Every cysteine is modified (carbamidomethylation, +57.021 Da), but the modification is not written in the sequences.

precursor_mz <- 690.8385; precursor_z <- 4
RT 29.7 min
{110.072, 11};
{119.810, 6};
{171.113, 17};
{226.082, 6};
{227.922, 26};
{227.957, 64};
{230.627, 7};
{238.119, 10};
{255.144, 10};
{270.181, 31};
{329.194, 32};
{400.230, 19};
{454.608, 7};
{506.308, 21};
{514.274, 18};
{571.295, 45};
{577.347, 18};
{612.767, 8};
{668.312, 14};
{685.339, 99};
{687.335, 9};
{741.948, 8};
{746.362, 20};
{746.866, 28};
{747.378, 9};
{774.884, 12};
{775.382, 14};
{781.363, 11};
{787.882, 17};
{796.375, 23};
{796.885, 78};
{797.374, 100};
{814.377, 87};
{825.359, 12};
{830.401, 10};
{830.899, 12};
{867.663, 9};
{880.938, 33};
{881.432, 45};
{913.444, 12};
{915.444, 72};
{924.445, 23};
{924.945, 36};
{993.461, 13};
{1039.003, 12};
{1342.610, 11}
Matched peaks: {"329.194": "y(3)", "400.230": "y(4)", "514.274": "y(5)", "571.295": "y(6)", "685.339": "y(7)", "814.377": "y(8)", "913.444": "y(9)", "171.113": "b(2)", "270.181": "b(3)", "506.308": "b(5)", "577.347": "b(6)", "993.461": "b(10)", "746.362": "b(15)(2+)", "796.885": "b(16)(2+)", "880.938": "b(18)(2+)", "924.445": "b(19)(2+)", "830.401": "b(26)(3+)", "255.144": "y(2)-NH3", "668.312": "y(7)-NH3", "796.375": "y(8)-H2O", "787.882": "b(16)-H2O(2+)", "915.444": "b(19)-H2O(2+)", "110.072": "imm(H)", "746.866": "b(15)(2+) M+1", "881.432": "b(18)(2+) M+1", "924.945": "b(19)(2+) M+1"}
Likeliest peptide: AVVVHAGEDDLGRGDTPASVENGNAGPR, 99%
Error: +0.9 ppm
Intensity explained: 70%
Backbone bonds with an ion: 16 of 27
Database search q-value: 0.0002
From protein: Superoxide dismutase [Cu-Zn] (Sod3, A0AAX6PB25)
Species: Heterocephalus glaber

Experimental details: Organisms in this study: Mus musculus and Heterocephalus glaber. Recorded for this sample: extract: in-gel tryptic digest. Proteins were digested with trypsin. Acquisition details: instrument Orbitrap Exploris 480, fragmentation HCD.